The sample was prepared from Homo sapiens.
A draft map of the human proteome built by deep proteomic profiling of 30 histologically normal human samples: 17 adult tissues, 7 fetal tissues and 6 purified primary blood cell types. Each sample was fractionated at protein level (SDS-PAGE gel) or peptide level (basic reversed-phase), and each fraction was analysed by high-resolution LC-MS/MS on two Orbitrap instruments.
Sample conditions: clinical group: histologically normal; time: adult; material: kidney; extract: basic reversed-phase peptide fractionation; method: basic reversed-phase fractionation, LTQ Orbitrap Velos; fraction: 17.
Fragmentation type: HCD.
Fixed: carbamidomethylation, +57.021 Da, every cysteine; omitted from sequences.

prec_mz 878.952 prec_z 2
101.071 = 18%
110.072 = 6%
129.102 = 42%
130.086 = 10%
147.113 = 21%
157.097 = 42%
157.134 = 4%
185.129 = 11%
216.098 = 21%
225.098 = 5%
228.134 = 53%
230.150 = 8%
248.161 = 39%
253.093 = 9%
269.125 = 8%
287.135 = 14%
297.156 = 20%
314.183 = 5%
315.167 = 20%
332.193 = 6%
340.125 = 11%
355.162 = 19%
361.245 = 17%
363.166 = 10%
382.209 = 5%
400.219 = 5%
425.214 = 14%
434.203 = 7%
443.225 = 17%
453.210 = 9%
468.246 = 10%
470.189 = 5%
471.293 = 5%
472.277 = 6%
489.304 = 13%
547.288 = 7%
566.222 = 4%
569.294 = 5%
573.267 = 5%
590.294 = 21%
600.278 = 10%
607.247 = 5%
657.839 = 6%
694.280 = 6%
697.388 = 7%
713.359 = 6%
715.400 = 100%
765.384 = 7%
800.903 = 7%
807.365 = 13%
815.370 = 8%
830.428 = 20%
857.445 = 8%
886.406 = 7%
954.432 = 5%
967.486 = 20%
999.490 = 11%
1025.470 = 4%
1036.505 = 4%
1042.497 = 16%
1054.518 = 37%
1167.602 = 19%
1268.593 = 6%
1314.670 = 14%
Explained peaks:
  147.113 y1
  248.161 y2
  361.245 y3
  489.304 y4
  715.400 y6
  830.428 y7
  967.486 y8
  1054.518 y9
  1167.602 y10
  1314.670 y11
  657.839 y11(2+)
  765.384 y13(2+)
  800.903 y14(2+)
  157.097 b1
  228.134 b2
  315.167 b3
  443.225 b4
  590.294 b5
  1042.497 b9
  1268.593 b11
  130.086 y1-NH3
  230.150 y2-H2O
  471.293 y4-H2O
  472.277 y4-NH3
  697.388 y6-H2O
  1036.505 y9-H2O
  713.359 y12-NH3(2+)
  297.156 b3-H2O
  425.214 b4-H2O
  573.267 b5-NH3
  1025.470 b9-NH3
  129.102 a1
  216.098 int SQ
  225.098 int SH
  253.093 int HD
  269.125 int ASQ-H2O
  287.135 int ASQ
  340.125 int SHD
  355.162 int PEQ
  363.166 int SQF
  434.203 int ASQF
  453.210 int LSHD
  468.246 int PEQL
  470.189 int DPEQ
  569.294 int PEQLT
  101.071 imm Q
  110.072 imm H
Possible identities:
* [+43.0058]-LASQFLSHDPEQLTK (confidence 99%)
Monoisotopic mass: 1755.8792 Da
Precursor neutral mass: 1755.889 Da
Order not fixed by the main ion series: P10-E11